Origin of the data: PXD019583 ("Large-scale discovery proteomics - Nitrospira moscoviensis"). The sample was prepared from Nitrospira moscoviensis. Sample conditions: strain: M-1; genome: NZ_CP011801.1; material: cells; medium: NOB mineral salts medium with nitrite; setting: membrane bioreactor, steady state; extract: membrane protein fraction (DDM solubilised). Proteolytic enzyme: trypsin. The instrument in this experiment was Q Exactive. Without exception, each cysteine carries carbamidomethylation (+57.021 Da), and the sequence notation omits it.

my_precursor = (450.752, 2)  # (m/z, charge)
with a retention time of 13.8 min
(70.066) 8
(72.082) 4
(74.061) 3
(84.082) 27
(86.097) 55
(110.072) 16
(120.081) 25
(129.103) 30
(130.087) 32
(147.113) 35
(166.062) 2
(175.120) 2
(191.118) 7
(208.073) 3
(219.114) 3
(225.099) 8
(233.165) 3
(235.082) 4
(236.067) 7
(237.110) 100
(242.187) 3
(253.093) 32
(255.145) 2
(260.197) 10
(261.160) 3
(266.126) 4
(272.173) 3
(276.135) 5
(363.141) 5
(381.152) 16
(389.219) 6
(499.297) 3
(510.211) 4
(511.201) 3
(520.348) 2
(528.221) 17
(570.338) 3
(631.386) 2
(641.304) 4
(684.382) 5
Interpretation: DHQFLLK
Posterior probability: 0.99
Mods: none; Monoisotopic mass: 899.4865 Da; Cleavages seen: 5 of 6; Protein's organism: Nitrospira moscoviensis; Precursor neutral mass: 899.489 Da
Annotated peaks: 84.082 [imm K-NH3]; 86.097 [imm L/I]; 110.072 [imm H]; 120.081 [imm F]; 129.103 [y1-H2O]; 130.087 [y1-NH3]; 147.113 [y1]; 225.099 [a2]; 233.165 [int(FL-CO)]; 235.082 [b2-H2O]; 242.187 [y2-H2O]; 253.093 [b2]; 260.197 [y2]; 261.160 [int(FL)]; 266.126 [int(HQ)]; 276.135 [int(QF)]; 363.141 [b3-H2O]; 381.152 [b3]; 389.219 [int(QFL)]; 510.211 [b4-H2O]; 520.348 [y4]; 528.221 [b4]; 631.386 [y5-NH3]; 641.304 [b5]